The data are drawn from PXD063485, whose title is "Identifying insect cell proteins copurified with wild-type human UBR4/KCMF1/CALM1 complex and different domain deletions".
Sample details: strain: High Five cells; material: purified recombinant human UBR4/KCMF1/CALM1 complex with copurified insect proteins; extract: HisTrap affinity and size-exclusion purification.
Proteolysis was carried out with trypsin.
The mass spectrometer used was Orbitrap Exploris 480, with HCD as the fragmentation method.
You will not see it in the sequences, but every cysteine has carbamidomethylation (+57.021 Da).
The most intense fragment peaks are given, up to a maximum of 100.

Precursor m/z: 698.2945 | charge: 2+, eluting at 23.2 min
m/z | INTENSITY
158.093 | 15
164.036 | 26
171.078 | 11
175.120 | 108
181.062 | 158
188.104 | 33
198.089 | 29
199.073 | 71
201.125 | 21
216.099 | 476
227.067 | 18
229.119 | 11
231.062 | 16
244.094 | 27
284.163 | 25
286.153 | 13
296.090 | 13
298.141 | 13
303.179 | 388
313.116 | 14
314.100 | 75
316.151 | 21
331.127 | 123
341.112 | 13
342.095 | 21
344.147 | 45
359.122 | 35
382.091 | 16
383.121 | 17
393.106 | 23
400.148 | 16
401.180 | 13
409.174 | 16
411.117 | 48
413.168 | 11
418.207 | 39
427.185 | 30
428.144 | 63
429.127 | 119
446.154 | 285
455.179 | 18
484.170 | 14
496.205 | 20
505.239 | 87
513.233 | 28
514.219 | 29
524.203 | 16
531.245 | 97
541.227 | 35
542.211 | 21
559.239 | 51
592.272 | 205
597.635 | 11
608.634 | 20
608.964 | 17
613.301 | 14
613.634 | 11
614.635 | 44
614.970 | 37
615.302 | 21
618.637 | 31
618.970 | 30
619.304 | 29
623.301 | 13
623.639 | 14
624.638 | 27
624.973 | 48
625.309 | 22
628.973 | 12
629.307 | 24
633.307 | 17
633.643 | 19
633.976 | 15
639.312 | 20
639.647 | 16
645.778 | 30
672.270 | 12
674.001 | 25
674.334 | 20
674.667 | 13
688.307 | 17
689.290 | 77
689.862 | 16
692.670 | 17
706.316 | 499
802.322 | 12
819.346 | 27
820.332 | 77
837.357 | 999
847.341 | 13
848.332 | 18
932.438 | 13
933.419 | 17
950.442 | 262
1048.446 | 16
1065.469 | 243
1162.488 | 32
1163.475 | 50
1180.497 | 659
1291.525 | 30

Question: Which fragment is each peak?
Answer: 158.09: y(1)-NH3; 175.12: y(1); 188.10: a(2); 198.09: b(2)-H2O; 199.07: b(2)-NH3; 201.13: int DI-CO; 216.10: b(2); 229.12: int DI; 231.06: int DD; 244.09: int QD; 286.15: y(3)-NH3; 303.18: y(3); 313.12: b(3)-H2O; 314.10: b(3)-NH3; 331.13: b(3); 344.15: int DDI; 359.12: int QDD; 401.18: y(4)-NH3; 418.21: y(4); 428.14: b(4)-H2O; 429.13: b(4)-NH3; 446.15: b(4); 505.24: y(5); 531.25: a(5); 541.23: b(5)-H2O; 542.21: b(5)-NH3; 559.24: b(5); 592.27: y(6); 645.78: y(12)-H2O^2; 672.27: b(6)-H2O; 688.31: y(7)-H2O; 689.29: p-H2O^2; 706.32: y(7); 819.35: y(8)-H2O; 820.33: y(8)-NH3; 837.36: y(8); 932.44: y(9)-H2O; 933.42: y(9)-NH3; 950.44: y(9); 1048.45: y(10)-NH3; 1065.47: y(10); 1162.49: y(11)-H2O; 1163.48: y(11)-NH3; 1180.50: y(11); 1291.53: y(12)-NH3

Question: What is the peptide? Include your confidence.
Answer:
  SQDDIMNSSDGAR [0.99]